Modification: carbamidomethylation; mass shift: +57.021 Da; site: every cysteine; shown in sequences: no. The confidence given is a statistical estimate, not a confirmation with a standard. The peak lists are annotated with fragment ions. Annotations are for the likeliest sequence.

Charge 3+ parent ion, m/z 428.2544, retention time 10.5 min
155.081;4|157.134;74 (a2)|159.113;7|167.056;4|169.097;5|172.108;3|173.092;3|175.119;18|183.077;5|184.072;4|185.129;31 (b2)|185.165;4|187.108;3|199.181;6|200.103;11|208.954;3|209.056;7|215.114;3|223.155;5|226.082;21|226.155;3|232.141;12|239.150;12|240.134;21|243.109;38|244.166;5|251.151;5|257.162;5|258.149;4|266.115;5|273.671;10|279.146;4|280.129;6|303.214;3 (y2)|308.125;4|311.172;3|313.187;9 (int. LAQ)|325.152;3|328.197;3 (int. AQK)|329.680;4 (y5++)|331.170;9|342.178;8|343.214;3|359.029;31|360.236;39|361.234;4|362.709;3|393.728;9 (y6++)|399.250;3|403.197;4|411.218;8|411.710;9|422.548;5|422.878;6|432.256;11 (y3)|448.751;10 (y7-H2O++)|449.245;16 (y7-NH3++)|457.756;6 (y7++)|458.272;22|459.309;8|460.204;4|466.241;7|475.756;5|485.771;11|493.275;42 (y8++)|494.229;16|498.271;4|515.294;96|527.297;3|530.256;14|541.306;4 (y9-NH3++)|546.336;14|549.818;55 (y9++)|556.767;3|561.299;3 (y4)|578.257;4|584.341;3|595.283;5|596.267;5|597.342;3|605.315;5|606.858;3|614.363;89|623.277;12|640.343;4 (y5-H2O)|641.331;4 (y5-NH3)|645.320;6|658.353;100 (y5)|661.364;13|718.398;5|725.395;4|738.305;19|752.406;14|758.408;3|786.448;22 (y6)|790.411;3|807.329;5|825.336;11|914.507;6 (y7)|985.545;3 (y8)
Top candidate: ALLAQKPEERK
Conf.: almost certain, 99%
Other candidates: none in contention
Formula: C56H99N17O17; Mass error: +0.7 ppm; Share of listed intensity explained: 34%; Cleavages seen: 8 of 10; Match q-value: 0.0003

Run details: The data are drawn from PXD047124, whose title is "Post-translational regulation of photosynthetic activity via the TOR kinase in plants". The sample was taken from Nicotiana benthamiana. Digestion protease: trypsin. The measurements used Q Exactive as the mass spectrometer and HCD for fragmentation.